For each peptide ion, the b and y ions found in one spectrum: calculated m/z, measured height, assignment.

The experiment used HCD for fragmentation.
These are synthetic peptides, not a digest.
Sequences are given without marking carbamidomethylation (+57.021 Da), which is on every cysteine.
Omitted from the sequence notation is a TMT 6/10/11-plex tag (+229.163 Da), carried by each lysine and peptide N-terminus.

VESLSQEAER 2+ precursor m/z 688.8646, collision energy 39
175.119 = 100 y1
304.162 = 6 y2
329.239 = 39 b1
375.199 = 41 y3
458.281 = 27 b2
504.241 = 4 y4
545.313 = 24 b3
632.300 = 2 y5
658.397 = 22 b4
719.332 = 6 y6
745.429 = 12 b5
832.416 = 4 y7
873.488 = 10 b6
919.448 = 14 y8
1002.531 = 10 b7
1048.491 = 12 y9
1073.568 = 4 b8
1202.610 = 6 b9

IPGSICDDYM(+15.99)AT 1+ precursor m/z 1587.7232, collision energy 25
343.254 = 28 b1
440.307 = 2 b2
497.328 = 3 b3
584.361 = 6 b4
697.445 = 17 b5
857.475 = 8 b6
891.286 = 2 y7
972.502 = 30 b7
1087.529 = 36 b8
1245.476 = 100 y11
1250.592 = 15 b9
1397.628 = 9 b10
1468.665 = 16 b11

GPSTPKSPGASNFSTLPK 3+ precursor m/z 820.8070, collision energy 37
287.192 = 15 b1
376.276 = 10 y1
384.244 = 1 b2
471.276 = 6 b3
473.328 = 100 y2
513.821 = 14 b6++
557.337 = 21 b7++
572.324 = 13 b4
586.413 = 11 y3
634.374 = 9 b9++
669.893 = 10 b10++
674.377 = 2 y11++
687.460 = 7 y4
713.409 = 7 b11++
770.430 = 15 b12++
774.492 = 11 y5
843.964 = 8 b13++
887.480 = 10 b14++
921.561 = 4 y6
938.004 = 9 b15++
945.048 = 6 y14++
994.546 = 7 b16++
995.572 = 2 y15++
1026.635 = 2 b6
1035.604 = 2 y7
1087.615 = 3 y17++
1113.667 = 3 b7
1122.636 = 3 y8
1347.747 = 4 y11
1434.779 = 1 y12

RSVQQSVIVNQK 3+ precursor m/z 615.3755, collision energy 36
193.639 = 1 b1++
237.155 = 2 b2++
252.671 = 1 y2++
286.690 = 2 b3++
309.692 = 5 y3++
350.719 = 7 b4++
359.226 = 3 y4++
376.276 = 38 y1
386.271 = 3 b1
414.748 = 18 b5++
415.768 = 1 y5++
458.264 = 81 b6++
504.334 = 29 y2
507.798 = 100 b7++
564.340 = 76 b8++
572.372 = 3 b3
613.875 = 20 b9++
618.377 = 81 y3
670.896 = 11 b10++
700.430 = 11 b4
717.446 = 65 y4
734.925 = 3 b11++
828.489 = 5 b5
830.530 = 33 y5
915.521 = 15 b6
929.598 = 6 y6
1014.589 = 26 b7
1016.630 = 6 y7
1127.673 = 16 b8
1226.742 = 4 b9
1340.785 = 2 b10

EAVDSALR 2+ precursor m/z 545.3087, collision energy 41
175.119 = 78 y1
288.203 = 5 y2
359.213 = 23 b1
430.250 = 27 b2
446.272 = 100 y4
529.318 = 22 b3
561.299 = 7 y5
644.345 = 68 b4
660.367 = 5 y6
731.377 = 62 b5
802.414 = 31 b6

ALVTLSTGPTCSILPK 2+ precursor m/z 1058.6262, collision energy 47
301.207 = 100 b1
376.276 = 24 y1
414.291 = 83 b2
473.328 = 49 y2
513.360 = 41 b3
586.413 = 7 y3
614.407 = 28 b4
699.497 = 2 y4
727.492 = 6 b5
786.529 = 1 y5
814.524 = 5 b6
972.593 = 2 b8

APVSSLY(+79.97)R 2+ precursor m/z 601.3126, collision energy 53
175.119 = 86 y1
301.207 = 100 b1
398.260 = 16 b2
418.149 = 13 y2
497.328 = 21 b3
531.233 = 5 y3
584.361 = 26 b4
618.265 = 8 y4
671.393 = 14 b5
705.297 = 11 y5
804.365 = 5 y6
901.418 = 7 y7

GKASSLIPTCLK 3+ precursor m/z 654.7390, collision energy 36
325.199 = 2 y3++
375.723 = 2 y4++
376.276 = 18 y1
401.763 = 6 b4++
424.249 = 20 y5++
445.279 = 40 b5++
480.791 = 1 y6++
489.360 = 13 y2
501.821 = 100 b6++
558.363 = 68 b7++
606.889 = 1 b8++
644.450 = 1 b2
649.390 = 21 y3
657.413 = 2 b9++
737.429 = 1 b10++
750.438 = 18 y4
802.519 = 2 b4
847.491 = 96 y5
889.551 = 9 b5
960.575 = 7 y6
1002.635 = 23 b6
1073.659 = 1 y7
1115.719 = 20 b7

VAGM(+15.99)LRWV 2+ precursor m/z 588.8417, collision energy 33
118.086 = 5 y1
304.166 = 52 y2
329.239 = 94 b1
400.276 = 33 b2
437.263 = 100 b6++
457.297 = 14 b3
460.267 = 4 y3
530.302 = 23 b7++
573.351 = 18 y4
604.333 = 40 b4
717.417 = 11 b5
777.408 = 8 y6
848.445 = 42 y7

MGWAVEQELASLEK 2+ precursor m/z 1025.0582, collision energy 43
361.211 = 47 b1
376.276 = 55 y1
418.232 = 76 b2
505.318 = 32 y2
604.311 = 80 b3
618.402 = 16 y3
675.349 = 100 b4
705.434 = 26 y4
774.417 = 36 b5
776.472 = 18 y5
889.556 = 13 y6
903.460 = 31 b6
1018.598 = 7 y7
1031.518 = 19 b7
1160.561 = 22 b8
1273.645 = 7 b9
1275.699 = 3 y9
1344.682 = 3 b10

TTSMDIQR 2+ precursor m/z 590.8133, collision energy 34
175.119 = 51 y1
303.178 = 4 y2
331.218 = 14 b1
416.262 = 100 y3
432.266 = 5 b2
519.298 = 9 b3
531.289 = 2 y4
650.338 = 7 b4
662.329 = 2 y5
749.361 = 4 y6
765.365 = 86 b5
850.409 = 8 y7
878.449 = 13 b6
1006.508 = 9 b7

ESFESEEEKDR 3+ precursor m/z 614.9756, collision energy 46
175.119 = 100 y1
290.146 = 6 y2
324.206 = 8 y3++
359.213 = 39 b1
388.727 = 8 y4++
446.245 = 55 b2
453.248 = 7 y5++
561.285 = 10 y7++
593.313 = 37 b3
625.807 = 2 y8++
647.404 = 4 y3
699.341 = 2 y9++
722.356 = 39 b4
742.857 = 5 y10++
776.446 = 3 y4
809.388 = 19 b5
834.904 = 6 b10++
905.489 = 4 y5
938.430 = 13 b6
1034.532 = 2 y6
1067.473 = 8 b7
1121.564 = 8 y7
1196.516 = 4 b8
1250.606 = 5 y8
1484.707 = 2 y10

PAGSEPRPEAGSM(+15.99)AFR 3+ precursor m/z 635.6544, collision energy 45
175.119 = 100 y1
322.187 = 11 y2
327.223 = 2 b1
393.224 = 18 y3
398.260 = 19 b2
455.282 = 29 b3
462.759 = 7 b7++
542.314 = 49 b4
569.277 = 3 y10++
575.806 = 7 b9++
639.836 = 3 b11++
671.356 = 65 b5
683.352 = 9 b12++
768.409 = 7 b6
1137.547 = 3 y10

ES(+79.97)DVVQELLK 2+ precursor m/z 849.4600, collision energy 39
359.213 = 42 b1
376.276 = 100 y1
489.360 = 44 y2
526.211 = 5 b2
602.444 = 33 y3
641.238 = 18 b3
731.486 = 17 y4
740.307 = 15 b4
839.375 = 7 b5
859.545 = 28 y5
958.613 = 21 y6
967.434 = 5 b6
1057.682 = 18 y7
1172.709 = 8 y8